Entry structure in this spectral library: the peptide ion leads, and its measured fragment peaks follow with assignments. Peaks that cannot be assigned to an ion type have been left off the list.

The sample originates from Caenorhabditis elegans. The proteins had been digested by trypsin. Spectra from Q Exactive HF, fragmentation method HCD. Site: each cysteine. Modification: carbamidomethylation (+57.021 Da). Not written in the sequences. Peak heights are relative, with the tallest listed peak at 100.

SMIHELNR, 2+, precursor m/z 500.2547
86.097 / 100 imm L/I, 668.348 / 76 y5, 219.080 / 68 b2
334.677 / 62 y5++, 110.072 / 62 imm H, 191.085 / 50 a2
531.288 / 43 y4, 175.119 / 34 y1, 781.432 / 31 y6
402.246 / 14 y3, 87.056 / 10 imm N, 391.223 / 9 y6++
84.045 / 7 imm E-H2O
Probability: 0.99

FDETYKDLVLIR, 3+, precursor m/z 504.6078
120.081 / 100 imm F, 401.289 / 21 y3, 728.462 / 16 y6
175.119 / 15 y1, 136.076 / 14 imm Y, 500.353 / 10 y4
682.875 / 9 y11++, 613.440 / 6 y5, 263.102 / 6 b2
856.560 / 5 y7, 235.107 / 5 a2, 616.854 / 3 y10-NH3++
346.122 / 3 internal DET
Probability: 0.99